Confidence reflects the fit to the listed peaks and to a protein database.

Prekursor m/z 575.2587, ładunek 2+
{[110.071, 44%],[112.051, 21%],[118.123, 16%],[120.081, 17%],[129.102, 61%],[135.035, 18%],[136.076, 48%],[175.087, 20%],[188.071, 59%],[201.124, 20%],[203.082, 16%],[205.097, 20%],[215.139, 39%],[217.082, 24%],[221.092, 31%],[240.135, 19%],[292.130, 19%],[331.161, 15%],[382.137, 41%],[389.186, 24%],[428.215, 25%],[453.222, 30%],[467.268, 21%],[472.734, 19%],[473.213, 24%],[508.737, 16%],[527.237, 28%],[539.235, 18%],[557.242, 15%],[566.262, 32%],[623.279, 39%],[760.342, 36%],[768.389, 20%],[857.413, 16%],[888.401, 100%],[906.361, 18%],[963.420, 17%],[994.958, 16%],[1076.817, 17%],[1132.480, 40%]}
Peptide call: DEHLQHQGW
Assignment confidence: firm
Alternative assignments: -
Elemental formula: C50H68N16O16; Calculated mass: 1148.4999 Da; Error: +2.5 ppm; Share of listed intensity explained: 38%; Bonds covered: 6 of 8; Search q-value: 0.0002; Protein match: RB1-inducible coiled-coil protein 1 (RB1CC1, Q8TDY2); Residues: 142-150; Order not shown by the fragments: D1-E2, L4-Q5
Marked peaks: {"y1": 205.097, "y4": 527.237, "y6": 768.389, "y7^2": 453.222, "b3": 382.137, "b5": 623.279, "b6": 760.342, "b7": 888.401, "b8^2": 473.213, "y8-18^2": 508.737, "a2": 217.082, "H immonium": 110.071}

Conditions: Species of origin: Homo sapiens. Conditions of this sample: material: primary tumor tissue (large intestine); clinical group: colorectal adenocarcinoma; extract: HLA class I peptides (W6/32 immunoprecipitation). Digestion: none; peptides measured without protease treatment. Acquisition was done on Orbitrap Ascend.